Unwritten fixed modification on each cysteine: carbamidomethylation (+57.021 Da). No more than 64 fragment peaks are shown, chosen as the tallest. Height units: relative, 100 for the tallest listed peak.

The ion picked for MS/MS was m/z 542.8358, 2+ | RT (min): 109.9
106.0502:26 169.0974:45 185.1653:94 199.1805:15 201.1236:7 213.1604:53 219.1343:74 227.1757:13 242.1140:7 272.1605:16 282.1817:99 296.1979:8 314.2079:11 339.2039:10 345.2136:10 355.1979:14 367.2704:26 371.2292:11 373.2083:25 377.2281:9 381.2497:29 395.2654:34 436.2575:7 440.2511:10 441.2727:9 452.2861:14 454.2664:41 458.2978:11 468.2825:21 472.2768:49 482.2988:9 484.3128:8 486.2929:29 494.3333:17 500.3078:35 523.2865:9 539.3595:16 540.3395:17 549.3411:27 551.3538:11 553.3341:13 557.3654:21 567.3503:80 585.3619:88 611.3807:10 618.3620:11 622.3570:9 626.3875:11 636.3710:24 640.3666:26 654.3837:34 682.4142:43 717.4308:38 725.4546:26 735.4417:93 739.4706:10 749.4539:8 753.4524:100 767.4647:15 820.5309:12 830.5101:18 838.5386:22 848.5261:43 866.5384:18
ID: VLTTGLPALIS
Estimated probability: 0.99
Could also be: none found
Mods: none
Elemental formula: C50H89N11O15
Calculated mass: 1083.6540 Da
Matched intensity: 69%
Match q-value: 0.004
From protein: Melittin (MELT, P01501)
Position in protein: 51-61
Termini: one end was not made by the enzyme
Annotated peaks: 106.05 y1; 169.10 int PA; 185.17 a2; 199.18 int LI-CO; 201.12 y2-H2O; 213.16 b2; 219.13 y2; 227.18 int LI; 272.16 int TGL; 282.18 int LPA; 296.20 b3-H2O; 314.21 b3; 339.20 int GLPA; 373.21 int LTTG; 395.27 int LPAL; 454.27 b5-H2O; 472.28 b5; 482.30 y5-H2O; 500.31 y5; 557.37 a6; 567.35 b6-H2O; 585.36 b6; 682.41 b7; 725.45 a8; 735.44 b8-H2O; 753.45 b8; 838.54 a9; 848.53 b9-H2O; 866.54 b9

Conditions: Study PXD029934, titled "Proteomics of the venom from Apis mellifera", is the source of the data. In terms of species, the sample is from Apis mellifera. Cleavage enzyme: trypsin. Instrument used: Q Exactive HF-X.